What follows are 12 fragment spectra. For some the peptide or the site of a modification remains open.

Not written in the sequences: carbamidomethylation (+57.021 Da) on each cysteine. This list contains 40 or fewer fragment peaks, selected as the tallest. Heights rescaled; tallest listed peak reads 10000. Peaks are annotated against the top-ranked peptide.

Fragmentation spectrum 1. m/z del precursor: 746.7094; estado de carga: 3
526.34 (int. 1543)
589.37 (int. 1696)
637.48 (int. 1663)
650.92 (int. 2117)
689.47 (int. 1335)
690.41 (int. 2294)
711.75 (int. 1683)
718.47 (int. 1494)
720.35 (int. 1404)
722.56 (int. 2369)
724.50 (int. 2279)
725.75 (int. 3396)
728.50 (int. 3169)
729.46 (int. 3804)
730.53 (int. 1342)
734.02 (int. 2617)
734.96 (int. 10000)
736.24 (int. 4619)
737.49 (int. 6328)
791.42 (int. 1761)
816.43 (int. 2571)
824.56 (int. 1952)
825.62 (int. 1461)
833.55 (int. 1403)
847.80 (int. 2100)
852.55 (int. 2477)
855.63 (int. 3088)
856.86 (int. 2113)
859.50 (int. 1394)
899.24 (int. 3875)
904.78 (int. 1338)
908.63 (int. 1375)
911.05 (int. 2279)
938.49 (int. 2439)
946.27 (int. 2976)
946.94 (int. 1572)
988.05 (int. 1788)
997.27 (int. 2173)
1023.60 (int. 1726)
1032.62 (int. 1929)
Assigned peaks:
- y6, 589.37
- y7, 690.41
- y8, 791.42
- y9, 938.49
- b5, 526.34
- b13++, 650.92
- b14++, 724.50
- b18++, 911.05
- b20++, 997.27
- b21++, 1032.62
Interpretation: LINANPYGN[Deamidated]GTAIFTTNGATAR
Chance of being right: 0.50
Lower-ranked matches: other - 0.50

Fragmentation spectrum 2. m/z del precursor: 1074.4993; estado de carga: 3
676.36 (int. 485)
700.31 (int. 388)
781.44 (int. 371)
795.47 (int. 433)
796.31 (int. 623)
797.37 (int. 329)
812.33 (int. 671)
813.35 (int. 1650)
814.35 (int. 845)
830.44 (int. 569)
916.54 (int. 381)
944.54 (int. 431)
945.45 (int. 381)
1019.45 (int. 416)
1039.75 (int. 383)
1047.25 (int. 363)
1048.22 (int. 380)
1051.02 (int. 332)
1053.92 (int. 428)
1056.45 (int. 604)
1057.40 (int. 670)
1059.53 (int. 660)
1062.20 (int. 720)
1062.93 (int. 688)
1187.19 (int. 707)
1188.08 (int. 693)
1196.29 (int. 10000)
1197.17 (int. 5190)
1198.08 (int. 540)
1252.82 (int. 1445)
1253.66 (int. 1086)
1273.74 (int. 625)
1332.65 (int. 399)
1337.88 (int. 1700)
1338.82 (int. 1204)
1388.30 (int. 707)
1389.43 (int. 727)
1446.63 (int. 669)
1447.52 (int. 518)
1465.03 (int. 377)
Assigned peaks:
- y7, 781.44
- y8, 944.54
- y9, 1059.53
- y18++, 1047.25
- y21++, 1196.29
- y22++, 1252.82
- y24++, 1337.88
- y25++, 1388.30
- b8, 830.44
- b7-NH3, 700.31
- b8-H2O, 812.33
- b8-NH3, 813.35
- b8-NH3 M+1, 814.35
Interpretation: CGNNTGLIPSNYVDQNTEAIDYPLHEASK with an M+1 precursor
Chance of being right: 0.80
Lower-ranked matches: other - 0.20

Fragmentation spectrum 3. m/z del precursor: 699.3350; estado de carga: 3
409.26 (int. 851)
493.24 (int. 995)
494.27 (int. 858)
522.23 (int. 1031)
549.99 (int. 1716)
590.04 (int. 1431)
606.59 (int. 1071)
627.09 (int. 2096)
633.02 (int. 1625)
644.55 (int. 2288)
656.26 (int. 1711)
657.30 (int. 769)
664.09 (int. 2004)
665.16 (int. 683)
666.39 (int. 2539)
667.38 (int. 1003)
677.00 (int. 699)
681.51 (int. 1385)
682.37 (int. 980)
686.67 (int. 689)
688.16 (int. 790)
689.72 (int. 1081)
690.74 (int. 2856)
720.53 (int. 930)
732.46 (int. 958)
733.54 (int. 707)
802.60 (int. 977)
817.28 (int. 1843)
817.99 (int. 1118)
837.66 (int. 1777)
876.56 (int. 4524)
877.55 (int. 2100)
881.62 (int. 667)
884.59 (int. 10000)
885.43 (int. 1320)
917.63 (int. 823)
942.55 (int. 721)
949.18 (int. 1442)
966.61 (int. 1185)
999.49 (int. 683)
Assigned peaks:
- y4, 493.24
- y5, 656.26
- y7, 884.59
- b9, 999.49
- b10++, 549.99
- b11++, 606.59
- b12++, 664.09
- b13++, 720.53
- b15++, 837.66
- y5 M+1, 657.30
- y7 M+1, 885.43
Interpretation: AVEREDGLEVIDIYADCK with an M+1 precursor
Chance of being right: 0.25
Lower-ranked matches: TLSYGCLVYM[Oxidation]ASQIASGMK - 0.05; AVER[Deamidated]EDGLEVIDIYADCK - 0.05; other - 0.65

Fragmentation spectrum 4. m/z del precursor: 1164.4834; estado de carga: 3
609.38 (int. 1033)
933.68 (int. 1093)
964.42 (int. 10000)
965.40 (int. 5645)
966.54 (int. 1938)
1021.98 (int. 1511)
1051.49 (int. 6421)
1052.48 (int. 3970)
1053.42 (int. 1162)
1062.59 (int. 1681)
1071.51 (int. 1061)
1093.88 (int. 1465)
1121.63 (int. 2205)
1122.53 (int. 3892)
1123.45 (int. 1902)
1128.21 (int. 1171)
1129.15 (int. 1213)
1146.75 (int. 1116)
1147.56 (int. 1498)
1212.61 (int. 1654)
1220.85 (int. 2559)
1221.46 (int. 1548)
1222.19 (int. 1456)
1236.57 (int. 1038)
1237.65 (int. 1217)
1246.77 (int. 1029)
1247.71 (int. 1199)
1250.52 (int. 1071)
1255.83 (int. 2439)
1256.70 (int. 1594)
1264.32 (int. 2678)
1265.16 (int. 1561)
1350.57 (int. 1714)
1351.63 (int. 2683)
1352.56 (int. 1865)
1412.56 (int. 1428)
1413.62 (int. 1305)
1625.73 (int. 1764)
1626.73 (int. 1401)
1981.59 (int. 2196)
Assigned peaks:
- y5, 609.38
- y8, 964.42
- y9, 1051.49
- y10, 1122.53
- y11, 1236.57
- y12, 1350.57
- y17++, 933.68
- b12, 1412.56
- b18++, 1021.98
- b19++, 1071.51
- b22++, 1220.85
- b23++, 1264.32
- y23-H2O++, 1250.52
- b19-H2O++, 1062.59
- y8 M+1, 965.40
- y9 M+1, 1052.48
- y10 M+1, 1123.45
- b12 M+1, 1413.62
Interpretation: SEGDFDHWFGAYN[Deamidated]VGEDDVNNASPEEAEAYR
Chance of being right: 0.35
Lower-ranked matches: SEGDFDHWFGAYNVGEDDVNNASPEEAEAYR with an M+1 precursor - 0.05; SEGDFDHWFGAYNVGEDDVN[Deamidated]NASPEEAEAYR - 0.05; other - 0.55

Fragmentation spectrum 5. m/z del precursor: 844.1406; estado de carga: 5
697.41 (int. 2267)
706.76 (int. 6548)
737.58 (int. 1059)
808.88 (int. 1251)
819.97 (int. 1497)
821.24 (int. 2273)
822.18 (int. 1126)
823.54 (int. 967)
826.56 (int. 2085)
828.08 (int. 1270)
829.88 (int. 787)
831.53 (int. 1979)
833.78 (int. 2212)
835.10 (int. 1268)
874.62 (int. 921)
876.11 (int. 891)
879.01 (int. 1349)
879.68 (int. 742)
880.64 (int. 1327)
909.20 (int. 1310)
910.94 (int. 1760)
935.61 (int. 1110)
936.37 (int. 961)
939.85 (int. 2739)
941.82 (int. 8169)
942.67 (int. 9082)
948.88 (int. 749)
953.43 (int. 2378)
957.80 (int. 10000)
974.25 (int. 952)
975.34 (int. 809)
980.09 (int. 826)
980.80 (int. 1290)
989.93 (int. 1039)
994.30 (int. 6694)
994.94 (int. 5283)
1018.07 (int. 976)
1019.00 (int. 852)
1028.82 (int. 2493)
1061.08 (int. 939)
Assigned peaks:
- y26+++, 941.82
- b12++, 697.41
Interpretation: NQM[Oxidation]ADEDSKENDPSSSNQQEEDHGSTEHAEGNPEDVDK with an M+1 precursor
Chance of being right: 0.50
Lower-ranked matches: other - 0.50

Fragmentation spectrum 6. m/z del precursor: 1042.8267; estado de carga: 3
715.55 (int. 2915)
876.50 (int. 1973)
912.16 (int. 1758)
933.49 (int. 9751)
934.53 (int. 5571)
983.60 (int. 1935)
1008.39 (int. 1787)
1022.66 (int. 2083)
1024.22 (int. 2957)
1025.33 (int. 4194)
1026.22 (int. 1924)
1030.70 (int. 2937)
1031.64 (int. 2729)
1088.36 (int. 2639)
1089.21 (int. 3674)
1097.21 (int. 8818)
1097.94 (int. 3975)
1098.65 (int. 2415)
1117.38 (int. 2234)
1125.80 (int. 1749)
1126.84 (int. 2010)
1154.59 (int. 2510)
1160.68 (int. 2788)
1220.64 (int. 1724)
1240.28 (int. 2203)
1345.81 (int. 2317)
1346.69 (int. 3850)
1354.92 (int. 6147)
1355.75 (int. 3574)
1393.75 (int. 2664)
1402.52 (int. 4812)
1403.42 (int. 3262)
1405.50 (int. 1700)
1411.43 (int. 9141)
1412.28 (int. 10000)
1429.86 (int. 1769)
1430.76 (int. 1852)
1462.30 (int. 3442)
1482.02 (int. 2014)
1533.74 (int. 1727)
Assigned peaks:
- y8, 876.50
- y9, 933.49
- y11, 1160.68
- y14, 1533.74
- y27+++, 1024.22
- b10, 1025.33
- b11, 1154.59
- b13, 1430.76
- b19++, 1097.94
- b24++, 1354.92
- b25++, 1411.43
- b26++, 1462.30
- b10-NH3, 1008.39
- y9 M+1, 934.53
- b10 M+1, 1026.22
Interpretation: GVDGFHVQNAQ[Deamidated]YLYEDENLGDETLITGK
Chance of being right: 0.25
Lower-ranked matches: GVDGFHVQN[Deamidated]AQYLYEDENLGDETLITGK - 0.20; GVDGFHVQNAQYLYEDENLGDETLITGK with an M+1 precursor - 0.20; GVDGFHVQ[Deamidated]NAQYLYEDENLGDETLITGK - 0.15; other - 0.20

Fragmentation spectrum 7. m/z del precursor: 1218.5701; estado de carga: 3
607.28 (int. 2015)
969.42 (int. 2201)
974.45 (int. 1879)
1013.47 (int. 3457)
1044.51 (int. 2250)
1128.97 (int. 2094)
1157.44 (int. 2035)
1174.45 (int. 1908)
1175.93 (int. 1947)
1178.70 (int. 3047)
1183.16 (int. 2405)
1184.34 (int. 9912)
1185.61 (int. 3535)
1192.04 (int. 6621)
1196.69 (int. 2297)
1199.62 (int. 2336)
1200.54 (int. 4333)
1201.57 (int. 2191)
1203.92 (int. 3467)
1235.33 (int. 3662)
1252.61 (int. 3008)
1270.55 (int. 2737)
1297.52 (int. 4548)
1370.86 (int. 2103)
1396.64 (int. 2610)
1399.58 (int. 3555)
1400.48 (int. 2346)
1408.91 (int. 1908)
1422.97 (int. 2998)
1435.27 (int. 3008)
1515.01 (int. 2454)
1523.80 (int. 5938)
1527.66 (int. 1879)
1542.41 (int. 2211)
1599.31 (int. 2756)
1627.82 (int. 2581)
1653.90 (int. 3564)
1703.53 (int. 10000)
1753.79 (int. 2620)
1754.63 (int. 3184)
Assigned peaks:
- y5, 607.28
- y8, 969.42
- y10, 1184.34
- y11, 1297.52
- y12, 1396.64
- y13, 1527.66
- y17++, 1013.47
- y20++, 1192.04
- y23++, 1370.86
- y24++, 1435.27
- b10, 1157.44
- b11, 1270.55
- b12, 1399.58
- b14, 1627.82
- b19++, 1128.97
- b20++, 1178.70
- b21++, 1235.33
- b24++, 1422.97
- b26++, 1523.80
- b28++, 1653.90
- b29++, 1703.53
- b30++, 1753.79
- y20-H2O++, 1183.16
- b11-H2O, 1252.61
- b12 M+1, 1400.48
Interpretation: IIDLEEAEDEIEDIQQEIMVLSQCDSPYVTK with an M+1 precursor
Chance of being right: 0.90
Molecular formula: C156H250N36O60S2; Residues the ladder does not order: I1-A7, D9-E10, D13-I14, Q15-I18, S22-Q23, D25-S26, P27-Y28

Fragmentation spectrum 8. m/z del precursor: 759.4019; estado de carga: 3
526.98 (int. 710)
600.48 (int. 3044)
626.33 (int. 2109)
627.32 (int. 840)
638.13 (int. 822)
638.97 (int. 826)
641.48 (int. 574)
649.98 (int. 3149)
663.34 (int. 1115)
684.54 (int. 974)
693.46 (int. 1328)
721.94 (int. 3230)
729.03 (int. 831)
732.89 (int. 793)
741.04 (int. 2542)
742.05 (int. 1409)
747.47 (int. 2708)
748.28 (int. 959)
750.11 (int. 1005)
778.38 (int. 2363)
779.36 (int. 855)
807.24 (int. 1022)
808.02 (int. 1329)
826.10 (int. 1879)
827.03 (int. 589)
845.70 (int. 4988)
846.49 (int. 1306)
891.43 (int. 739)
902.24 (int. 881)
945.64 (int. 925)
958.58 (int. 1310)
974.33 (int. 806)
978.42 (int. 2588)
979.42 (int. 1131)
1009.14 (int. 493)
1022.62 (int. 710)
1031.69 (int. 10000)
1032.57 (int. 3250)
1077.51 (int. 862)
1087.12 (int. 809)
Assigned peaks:
- y7, 663.34
- y8, 778.38
- y9, 891.43
- y10, 978.42
- y11, 1077.51
- y16++, 826.10
- b6, 626.33
- b11++, 600.48
- b12++, 649.98
- b13++, 693.46
- b14++, 750.11
- b19++, 958.58
- b20++, 1009.14
- b13-H2O++, 684.54
- b14-H2O++, 741.04
- b6 M+1, 627.32
- y8 M+1, 779.36
- y10 M+1, 979.42
Interpretation: RN[Deamidated]GVVVPNSQFVSIDGSTGTLK
Chance of being right: 0.85
Lower-ranked matches: other - 0.15
Molecular formula: C98H162N28O34; Residues the ladder does not order: R1-V6, P7-F11, G16-G19, L21-K22

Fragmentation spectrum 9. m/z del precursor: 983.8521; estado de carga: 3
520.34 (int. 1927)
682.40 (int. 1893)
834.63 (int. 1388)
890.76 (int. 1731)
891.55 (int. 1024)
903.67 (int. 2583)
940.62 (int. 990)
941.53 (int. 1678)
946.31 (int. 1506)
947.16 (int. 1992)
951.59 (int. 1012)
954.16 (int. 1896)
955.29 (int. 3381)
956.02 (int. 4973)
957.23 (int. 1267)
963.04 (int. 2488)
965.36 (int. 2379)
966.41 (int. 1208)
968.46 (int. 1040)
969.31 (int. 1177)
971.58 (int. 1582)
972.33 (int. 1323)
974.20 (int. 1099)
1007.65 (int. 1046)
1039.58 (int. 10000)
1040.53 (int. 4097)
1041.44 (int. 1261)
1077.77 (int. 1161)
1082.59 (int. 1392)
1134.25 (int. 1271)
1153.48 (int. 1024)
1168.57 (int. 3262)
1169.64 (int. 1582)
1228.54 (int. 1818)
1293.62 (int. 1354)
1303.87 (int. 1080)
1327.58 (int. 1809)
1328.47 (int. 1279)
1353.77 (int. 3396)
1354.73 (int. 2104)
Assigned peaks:
- y6, 682.40
- y9, 1039.58
- y9++, 520.34
- y10, 1168.57
- y18++, 1007.65
- y23++, 1293.62
- b15++, 834.63
- b17++, 955.29
- b19++, 1077.77
- b20++, 1134.25
- b23++, 1303.87
- y9 M+1, 1040.53
- y10 M+1, 1169.64
Interpretation: SYLPTELMGKEGVDFLEPFLPIEVPK with an M+1 precursor
Chance of being right: 0.90
Molecular formula: C139H214N28O40S; Residues the ladder does not order: S1-L3, P4-M8, G9-F15, P18-F19, P21-E23, V24-K26

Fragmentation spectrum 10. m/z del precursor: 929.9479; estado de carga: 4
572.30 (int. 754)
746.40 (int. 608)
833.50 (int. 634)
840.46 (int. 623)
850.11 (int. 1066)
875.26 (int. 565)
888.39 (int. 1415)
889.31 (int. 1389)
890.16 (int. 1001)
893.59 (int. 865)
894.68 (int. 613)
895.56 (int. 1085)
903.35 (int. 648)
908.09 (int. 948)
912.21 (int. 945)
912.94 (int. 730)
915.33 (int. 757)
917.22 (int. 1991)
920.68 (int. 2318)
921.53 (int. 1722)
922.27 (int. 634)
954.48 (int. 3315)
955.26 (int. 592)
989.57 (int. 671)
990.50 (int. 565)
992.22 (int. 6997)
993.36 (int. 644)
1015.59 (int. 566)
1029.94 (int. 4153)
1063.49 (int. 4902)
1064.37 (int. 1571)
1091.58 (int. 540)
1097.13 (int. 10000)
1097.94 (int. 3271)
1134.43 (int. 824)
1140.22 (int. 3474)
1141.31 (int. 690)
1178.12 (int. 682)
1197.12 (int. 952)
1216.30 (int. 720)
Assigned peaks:
- y5, 572.30
- y7, 746.40
- y8, 833.50
- y9, 920.68
- y23+++, 850.11
- y24+++, 888.39
- y26+++, 954.48
- y27+++, 992.22
- y28+++, 1029.94
- y30+++, 1097.13
- y31+++, 1140.22
- y32+++, 1178.12
- y33+++, 1197.12
- b25+++, 895.56
- y9-NH3, 903.35
- b9-NH3, 840.46
- b18-H2O++, 917.22
- b20++ or y29+++, 1063.49
- y9 M+1, 921.53
Interpretation: AGGNETTLLVVDSEADDYFKKN[Deamidated]DISISSSSPNVSR
Chance of being right: 0.50
Lower-ranked matches: AGGN[Deamidated]ETTLLVVDSEADDYFKKNDISISSSSPNVSR - 0.25; other - 0.25

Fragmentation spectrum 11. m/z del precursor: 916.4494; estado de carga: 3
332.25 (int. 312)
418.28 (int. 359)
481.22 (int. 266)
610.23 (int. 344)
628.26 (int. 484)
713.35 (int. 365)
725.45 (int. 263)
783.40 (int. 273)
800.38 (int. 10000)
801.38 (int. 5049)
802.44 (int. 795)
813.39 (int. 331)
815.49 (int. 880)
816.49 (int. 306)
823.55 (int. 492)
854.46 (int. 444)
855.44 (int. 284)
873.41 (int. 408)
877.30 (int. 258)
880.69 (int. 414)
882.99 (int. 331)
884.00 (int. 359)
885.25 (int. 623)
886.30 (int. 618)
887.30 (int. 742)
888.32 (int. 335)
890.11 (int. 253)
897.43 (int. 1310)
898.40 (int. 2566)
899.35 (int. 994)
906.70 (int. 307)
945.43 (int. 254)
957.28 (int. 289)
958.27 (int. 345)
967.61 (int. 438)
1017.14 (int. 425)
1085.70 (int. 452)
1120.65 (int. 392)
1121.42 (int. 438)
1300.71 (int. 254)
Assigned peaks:
- y7, 725.45
- y8, 854.46
- y12++, 628.26
- y18++, 967.61
- y19++, 1017.14
- y20++, 1085.70
- b7, 813.39
- b16++, 882.99
- y8 M+1, 855.44
Interpretation: YDVQAHVGFTPLYMAAQEGHADVVK with an M+1 precursor
Chance of being right: 0.90
Molecular formula: C124H184N32O37S; Residues the ladder does not order: Y1-A5, G8-Y13, M14-A16, G19-K25

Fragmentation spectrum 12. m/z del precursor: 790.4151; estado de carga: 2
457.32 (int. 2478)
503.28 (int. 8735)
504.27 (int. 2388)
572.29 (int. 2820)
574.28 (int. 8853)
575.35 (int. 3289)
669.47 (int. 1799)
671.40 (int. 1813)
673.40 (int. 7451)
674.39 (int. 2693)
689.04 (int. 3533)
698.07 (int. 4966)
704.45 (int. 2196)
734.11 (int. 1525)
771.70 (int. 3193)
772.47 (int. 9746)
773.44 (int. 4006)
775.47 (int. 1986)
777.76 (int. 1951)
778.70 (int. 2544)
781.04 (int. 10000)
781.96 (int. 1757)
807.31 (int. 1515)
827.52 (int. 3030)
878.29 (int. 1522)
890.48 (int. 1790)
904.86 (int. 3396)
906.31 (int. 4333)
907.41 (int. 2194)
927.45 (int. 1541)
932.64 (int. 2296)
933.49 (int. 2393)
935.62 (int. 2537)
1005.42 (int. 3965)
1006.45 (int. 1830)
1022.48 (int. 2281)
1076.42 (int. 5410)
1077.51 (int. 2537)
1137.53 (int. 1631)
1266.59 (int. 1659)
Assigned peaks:
- y4, 503.28
- y5, 574.28
- y6, 673.40
- y7, 772.47
- y8, 935.62
- y9, 1022.48
- y10, 1137.53
- y11, 1266.59
- y12++, 698.07
- b7, 807.31
- b8, 906.31
- b9, 1005.42
- b10, 1076.42
- precursor-H2O++, 781.04
- y4 M+1, 504.27
- y5 M+1, 575.35
- y6 M+1, 674.39
- y7 M+1, 773.44
- b8 M+1, 907.41
- b9 M+1, 1006.45
- b10 M+1, 1077.51
Interpretation: LAQEDSYVVASLQR with an M+1 precursor
Chance of being right: 0.99
Molecular formula: C68H111N19O24; Residues the ladder does not order: L1-A2, S11-R14

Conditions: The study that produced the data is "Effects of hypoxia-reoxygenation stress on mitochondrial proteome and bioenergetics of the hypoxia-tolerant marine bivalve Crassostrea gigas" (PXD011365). The specimen is from Magallana gigas. Peptides were produced with trypsin as the protease. Fragment tolerance: 0.5 m/z.